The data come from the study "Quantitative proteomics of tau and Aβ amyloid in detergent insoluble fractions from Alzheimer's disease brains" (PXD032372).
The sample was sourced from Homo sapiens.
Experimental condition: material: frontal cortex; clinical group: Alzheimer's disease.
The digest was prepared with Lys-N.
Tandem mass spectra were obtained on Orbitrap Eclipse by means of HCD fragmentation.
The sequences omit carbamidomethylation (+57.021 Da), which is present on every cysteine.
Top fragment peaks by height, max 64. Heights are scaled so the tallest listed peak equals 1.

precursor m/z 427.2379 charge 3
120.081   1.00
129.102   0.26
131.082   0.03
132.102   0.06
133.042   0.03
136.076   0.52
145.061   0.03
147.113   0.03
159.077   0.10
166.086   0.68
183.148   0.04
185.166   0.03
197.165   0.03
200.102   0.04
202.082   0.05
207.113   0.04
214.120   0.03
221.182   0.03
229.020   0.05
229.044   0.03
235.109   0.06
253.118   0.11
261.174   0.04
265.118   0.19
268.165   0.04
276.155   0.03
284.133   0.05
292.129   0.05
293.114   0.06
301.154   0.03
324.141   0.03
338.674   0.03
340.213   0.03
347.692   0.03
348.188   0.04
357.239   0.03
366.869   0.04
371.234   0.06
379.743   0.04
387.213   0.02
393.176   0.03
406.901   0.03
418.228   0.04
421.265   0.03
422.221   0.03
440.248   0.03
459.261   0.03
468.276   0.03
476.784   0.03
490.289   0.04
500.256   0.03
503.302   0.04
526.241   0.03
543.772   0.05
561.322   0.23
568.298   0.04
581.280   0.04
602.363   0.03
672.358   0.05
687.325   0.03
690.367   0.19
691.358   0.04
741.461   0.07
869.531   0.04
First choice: KKIVNSAQTGSF (highly likely)
Modifications: none
Matched intensity: 49%
Bond coverage: 4 of 11
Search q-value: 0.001
Protein: ATP synthase F(0) complex subunit g, mitochondrial (ATP5MG, O75964)
Species: Homo sapiens
Precursor neutral mass: 1278.692 Da
Annotated peaks:
m/z 120.08: imm. F
m/z 129.10: b_2^2
m/z 131.08: internal SA-CO
m/z 145.06: internal GS
m/z 159.08: internal SA
m/z 166.09: y_1
m/z 200.10: internal AQ
m/z 202.08: internal NS
m/z 214.12: internal VN
m/z 235.11: y_2-H2O
m/z 253.12: y_2
m/z 292.13: y_3-H2O
m/z 371.23: b_7^2
m/z 393.18: y_4-H2O
m/z 476.78: b_9-H2O^2
m/z 741.46: b_7